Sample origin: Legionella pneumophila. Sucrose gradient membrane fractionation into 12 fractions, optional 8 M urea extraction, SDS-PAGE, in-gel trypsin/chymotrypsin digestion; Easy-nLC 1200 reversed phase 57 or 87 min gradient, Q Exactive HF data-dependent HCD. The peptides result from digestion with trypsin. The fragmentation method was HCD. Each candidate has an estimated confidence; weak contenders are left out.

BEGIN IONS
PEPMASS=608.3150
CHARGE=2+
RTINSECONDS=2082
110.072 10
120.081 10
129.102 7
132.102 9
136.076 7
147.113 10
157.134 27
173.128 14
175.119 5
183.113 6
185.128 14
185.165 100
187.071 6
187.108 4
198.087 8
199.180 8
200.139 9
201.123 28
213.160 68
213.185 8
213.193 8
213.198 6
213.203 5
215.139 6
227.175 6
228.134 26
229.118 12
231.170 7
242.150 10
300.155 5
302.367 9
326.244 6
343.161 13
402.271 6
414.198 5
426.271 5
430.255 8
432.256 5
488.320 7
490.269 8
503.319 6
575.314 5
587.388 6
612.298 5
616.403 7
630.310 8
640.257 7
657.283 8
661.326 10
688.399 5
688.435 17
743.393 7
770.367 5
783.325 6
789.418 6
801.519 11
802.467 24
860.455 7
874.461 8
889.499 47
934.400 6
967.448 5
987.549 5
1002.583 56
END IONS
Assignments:
132.10  y1
231.17  y2
185.13  b2
657.28  b6
770.37  b7
213.16  y2-H2O
640.26  b6-NH3
967.45  b9-H2O
157.13  a2
Proposed sequence: AINNDEINTVL - very likely, 90%
Calculated monoisotopic mass: 1214.6143 Da; Bond coverage: 5 of 10; Neutral mass: 1214.615 Da; Termini: one end was not made by the enzyme; Order taken from the database: A1-I2, N3-E6, N8-T9